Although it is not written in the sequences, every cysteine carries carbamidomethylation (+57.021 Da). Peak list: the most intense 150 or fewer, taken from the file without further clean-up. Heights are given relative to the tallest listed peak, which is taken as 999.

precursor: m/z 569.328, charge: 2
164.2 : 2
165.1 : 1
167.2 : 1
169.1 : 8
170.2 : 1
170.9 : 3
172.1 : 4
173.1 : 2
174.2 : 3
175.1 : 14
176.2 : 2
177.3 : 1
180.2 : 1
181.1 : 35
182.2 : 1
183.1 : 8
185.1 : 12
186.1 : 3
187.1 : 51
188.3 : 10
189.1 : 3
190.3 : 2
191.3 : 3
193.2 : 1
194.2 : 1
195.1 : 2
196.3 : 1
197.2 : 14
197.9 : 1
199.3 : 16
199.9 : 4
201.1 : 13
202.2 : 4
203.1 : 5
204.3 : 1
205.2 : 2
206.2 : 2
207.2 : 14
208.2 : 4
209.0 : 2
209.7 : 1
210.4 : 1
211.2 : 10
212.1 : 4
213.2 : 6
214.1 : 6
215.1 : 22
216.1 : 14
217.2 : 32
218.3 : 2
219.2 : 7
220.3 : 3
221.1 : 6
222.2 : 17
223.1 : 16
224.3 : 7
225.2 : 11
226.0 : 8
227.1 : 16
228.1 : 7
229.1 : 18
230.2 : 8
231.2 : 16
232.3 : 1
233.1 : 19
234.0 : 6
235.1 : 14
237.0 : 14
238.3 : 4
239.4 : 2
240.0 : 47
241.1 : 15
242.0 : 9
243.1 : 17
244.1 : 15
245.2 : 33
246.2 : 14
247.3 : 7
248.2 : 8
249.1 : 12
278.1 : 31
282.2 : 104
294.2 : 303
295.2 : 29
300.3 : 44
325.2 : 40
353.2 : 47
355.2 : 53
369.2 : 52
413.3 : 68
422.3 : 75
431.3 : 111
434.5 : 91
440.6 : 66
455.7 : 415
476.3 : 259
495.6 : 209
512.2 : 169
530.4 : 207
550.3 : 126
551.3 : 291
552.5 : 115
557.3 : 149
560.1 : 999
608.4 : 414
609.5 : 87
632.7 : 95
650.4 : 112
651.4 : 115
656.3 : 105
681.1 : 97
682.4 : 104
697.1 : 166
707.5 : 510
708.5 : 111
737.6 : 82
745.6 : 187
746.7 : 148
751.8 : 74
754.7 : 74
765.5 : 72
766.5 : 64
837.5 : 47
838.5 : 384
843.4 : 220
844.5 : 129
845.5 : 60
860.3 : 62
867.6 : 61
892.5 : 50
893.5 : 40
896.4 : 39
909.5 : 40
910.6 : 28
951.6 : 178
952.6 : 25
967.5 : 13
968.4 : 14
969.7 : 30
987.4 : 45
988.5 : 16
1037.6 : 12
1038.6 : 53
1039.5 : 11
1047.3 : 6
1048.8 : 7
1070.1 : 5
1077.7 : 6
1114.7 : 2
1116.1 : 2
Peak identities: {"560.1": "precursor-H2O++", "707.5": "y7", "608.4": "y6", "838.5": "y8", "476.3": "y9++", "530.4": "b5", "951.6": "y9", "512.2": "b5-H2O", "431.3": "b4", "708.5": "y7 iso1", "282.2": "b3-H2O", "609.5": "y6 iso1", "422.3": "y4", "413.3": "b4-H2O", "1038.6": "y10", "187.1": "b2", "987.4": "b10", "300.3": "b3", "969.7": "b10-H2O", "952.6": "y9 iso1", "988.5": "b10 iso1", "1039.5": "y10 iso1"}
Best match: VSIMVSVDGVK[Label:2H(4)]
Confidence: confident, 99%
Modified residues: a SILAC label on K11; Calculated mass: 1136.6413 Da; From protein: Carboxyl-terminal PDZ ligand of neuronal nitric oxide synthase protein (NOS1AP, O75052); Organism: Homo sapiens; Neutral mass: 1136.641 Da; Residues the ladder does not order: S6-V7, D8-V10

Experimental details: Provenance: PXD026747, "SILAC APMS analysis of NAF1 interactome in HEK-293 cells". Sample from Homo sapiens. Sample details: strain: Flp-In T-REx 293; material: cells; time: 3 h induction. Enzyme: trypsin. The instrument used was LTQ Orbitrap Elite. Fragments were measured at unit resolution, so match them within 0.5 m/z.